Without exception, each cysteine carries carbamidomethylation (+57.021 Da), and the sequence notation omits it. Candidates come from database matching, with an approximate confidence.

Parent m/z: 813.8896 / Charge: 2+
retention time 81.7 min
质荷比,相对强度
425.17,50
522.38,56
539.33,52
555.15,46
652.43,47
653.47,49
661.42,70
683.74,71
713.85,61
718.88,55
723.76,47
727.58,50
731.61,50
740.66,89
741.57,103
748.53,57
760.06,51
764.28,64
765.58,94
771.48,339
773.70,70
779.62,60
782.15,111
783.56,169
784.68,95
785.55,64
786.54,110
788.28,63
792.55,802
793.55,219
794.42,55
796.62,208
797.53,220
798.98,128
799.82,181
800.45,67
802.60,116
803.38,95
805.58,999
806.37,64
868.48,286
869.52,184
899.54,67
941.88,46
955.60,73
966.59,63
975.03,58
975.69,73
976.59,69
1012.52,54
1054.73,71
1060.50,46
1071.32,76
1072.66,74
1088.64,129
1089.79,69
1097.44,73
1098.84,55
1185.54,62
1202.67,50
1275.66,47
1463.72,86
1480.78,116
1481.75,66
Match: [Carbamyl]-RGCLMSGGLINYDK
Certainty: 80%
Peak assignments: 522.38 (y4-NH3+) | 539.33 (y4+) | 652.43 (y5+) | 661.42 (b5+) | 765.58 (y6+) | 966.59 (y9+) | 975.69 (b9+) | 1088.64 (b10+) | 1089.79 (b10+ isotope) | 1202.67 (b11+) | 1463.72 (b13-NH3+) | 1480.78 (b13+) | 1481.75 (b13+ isotope)

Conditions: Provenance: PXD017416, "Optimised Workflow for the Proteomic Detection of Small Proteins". Taxon: Bacillus subtilis subsp. subtilis str. 168. The sample: strain: 168 trp+; material: cells; extract: Lys-C digest; method: LTQ Orbitrap Elite, CID. Fragmentation technique: CID. Fragments were measured at unit resolution, so match them within 0.5 m/z.